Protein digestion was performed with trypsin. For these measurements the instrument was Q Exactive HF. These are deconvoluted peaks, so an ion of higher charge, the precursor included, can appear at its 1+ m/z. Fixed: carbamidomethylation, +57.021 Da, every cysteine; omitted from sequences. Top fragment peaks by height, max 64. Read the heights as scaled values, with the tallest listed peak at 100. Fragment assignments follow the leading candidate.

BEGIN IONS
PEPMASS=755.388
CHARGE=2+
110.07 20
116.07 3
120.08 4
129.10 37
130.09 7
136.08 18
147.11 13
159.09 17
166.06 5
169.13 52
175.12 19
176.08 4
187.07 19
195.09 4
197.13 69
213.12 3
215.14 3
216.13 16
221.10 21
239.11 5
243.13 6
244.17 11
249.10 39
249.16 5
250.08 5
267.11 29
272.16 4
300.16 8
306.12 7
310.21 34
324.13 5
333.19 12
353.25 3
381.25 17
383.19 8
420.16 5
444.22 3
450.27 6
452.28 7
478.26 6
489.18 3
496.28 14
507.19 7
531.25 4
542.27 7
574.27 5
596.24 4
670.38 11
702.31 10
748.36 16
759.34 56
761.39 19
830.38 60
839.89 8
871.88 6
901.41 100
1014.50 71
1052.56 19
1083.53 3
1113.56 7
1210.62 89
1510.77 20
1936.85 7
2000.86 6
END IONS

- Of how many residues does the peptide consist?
  Length: 16 residues.

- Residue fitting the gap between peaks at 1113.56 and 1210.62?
  A gap of 97.06 fits proline (P), residue mass 97.05.

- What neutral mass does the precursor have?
  Taking the proton mass 1.00728 off the m/z and then multiplying by 2 gives 1508.761 Da.

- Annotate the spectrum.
  - 169.13: int. PV-CO
- 175.12: y1
- 187.07: b2
- 197.13: int. PV
- 272.16: a3
- 300.16: b3
- 310.21: int. IPV
- 381.25: int. PVIA
- 444.22: y4
- 452.28: int. PVIAA
- 478.26: b5-H2O
- 496.28: b5
- 531.25: y5
- 759.34: y8
- 830.38: y9
- 901.41: y10
- 1014.50: y11
- 1113.56: y12
- 1210.62: y13

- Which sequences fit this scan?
  - EGIPVIAAGGNSGPDR [secure, 99%]

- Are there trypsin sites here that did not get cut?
  It has none.